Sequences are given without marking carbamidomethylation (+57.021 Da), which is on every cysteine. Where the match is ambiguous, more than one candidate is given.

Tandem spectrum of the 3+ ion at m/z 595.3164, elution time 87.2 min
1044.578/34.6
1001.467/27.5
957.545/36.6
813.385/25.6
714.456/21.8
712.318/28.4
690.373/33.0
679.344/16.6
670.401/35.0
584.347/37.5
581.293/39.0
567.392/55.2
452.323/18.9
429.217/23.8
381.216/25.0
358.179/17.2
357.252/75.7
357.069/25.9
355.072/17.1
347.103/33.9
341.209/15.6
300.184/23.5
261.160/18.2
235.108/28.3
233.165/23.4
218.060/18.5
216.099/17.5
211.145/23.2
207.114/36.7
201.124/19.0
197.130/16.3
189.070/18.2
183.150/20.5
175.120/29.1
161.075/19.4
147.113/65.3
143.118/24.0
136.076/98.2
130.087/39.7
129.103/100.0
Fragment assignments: y1 +K (147.113), y3 +SF (381.216), y5 +AE (581.293), y7 +TM (813.385), y9 +ST (1001.467), b4 (452.323), b5++ +M(+15.99) (300.184), b6 +A (670.401), y1-H2O (129.103), y1-NH3 (130.087), internal PLM(+15.99) (358.179), internal PLM(+15.99)A (429.217)
Peptide matches:
1) KLPLM(+15.99)ALSTTMAESFK (confidence 99%)
PTMs: oxidation on M5
Elemental formula: C79H134N18O24S2
Explained intensity: 34%
Bonds covered: 8 of 15
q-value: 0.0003
Measured neutral mass: 1782.927 Da
Stretches of unproven order: K1-L4, S8-T9, T10-M11, A12-E13, S14-F15

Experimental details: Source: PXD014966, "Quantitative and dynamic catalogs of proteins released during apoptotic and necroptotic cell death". The sample was prepared from Homo sapiens. Sample conditions: time: 7 h; method: label-free. Peptides were generated by digestion with trypsin. Method used for fragmentation: HCD.